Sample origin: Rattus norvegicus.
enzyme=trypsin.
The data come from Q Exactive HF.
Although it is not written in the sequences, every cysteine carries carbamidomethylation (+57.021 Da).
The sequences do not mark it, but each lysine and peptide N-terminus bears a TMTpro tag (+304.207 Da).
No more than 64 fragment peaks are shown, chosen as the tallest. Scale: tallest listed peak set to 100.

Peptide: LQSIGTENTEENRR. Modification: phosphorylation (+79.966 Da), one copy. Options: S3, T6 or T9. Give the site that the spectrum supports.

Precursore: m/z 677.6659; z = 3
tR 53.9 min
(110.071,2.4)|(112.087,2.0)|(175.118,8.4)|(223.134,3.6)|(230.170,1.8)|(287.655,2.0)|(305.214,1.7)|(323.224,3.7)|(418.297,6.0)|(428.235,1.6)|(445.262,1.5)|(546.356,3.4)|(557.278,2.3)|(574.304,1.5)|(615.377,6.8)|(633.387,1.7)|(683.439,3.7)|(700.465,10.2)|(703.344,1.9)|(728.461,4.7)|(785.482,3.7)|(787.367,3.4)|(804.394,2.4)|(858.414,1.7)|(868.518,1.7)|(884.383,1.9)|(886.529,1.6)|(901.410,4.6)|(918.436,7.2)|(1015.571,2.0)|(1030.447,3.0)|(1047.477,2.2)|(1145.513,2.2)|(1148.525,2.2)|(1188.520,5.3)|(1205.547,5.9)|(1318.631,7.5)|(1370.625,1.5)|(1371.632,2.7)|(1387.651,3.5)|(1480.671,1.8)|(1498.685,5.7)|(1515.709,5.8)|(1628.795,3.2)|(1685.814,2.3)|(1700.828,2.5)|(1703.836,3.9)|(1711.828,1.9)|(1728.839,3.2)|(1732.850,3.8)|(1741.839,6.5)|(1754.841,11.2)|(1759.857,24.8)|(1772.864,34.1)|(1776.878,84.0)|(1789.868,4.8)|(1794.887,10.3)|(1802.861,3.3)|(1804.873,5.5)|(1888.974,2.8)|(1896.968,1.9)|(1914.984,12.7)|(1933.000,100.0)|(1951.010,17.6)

y9 at 1148.525, y10 at 1205.547 and y11 at 1318.631 will fit S3 but will not fit T6. What is seen for y7 at 918.436, y10 at 1205.547 and y11 at 1318.631 fits S3 and does not fit T9. The modification is assigned to S3: LQS[Phospho]IGTENTEENRR.

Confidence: secure
Peak annotations: 175.118 [y1], 445.262 [y3], 223.134 [y3^2], 574.304 [y4], 287.655 [y4^2], 703.344 [y5], 804.394 [y6], 918.436 [y7], 1047.477 [y8], 1148.525 [y9], 1205.547 [y10], 1318.631 [y11], 418.297 [b1], 546.356 [b2], 428.235 [y3-17], 557.278 [y4-17], 787.367 [y6-17], 901.410 [y7-17], 1030.447 [y8-17], 1188.520 [y10-17], 1387.651 [y12-98], 1515.709 [y13-98], 615.377 [b3-98], 728.461 [b4-98], 785.482 [b5-98], 886.529 [b6-98], 1015.571 [b7-98], 112.087 [R-17 immonium], 305.214 [tag ion]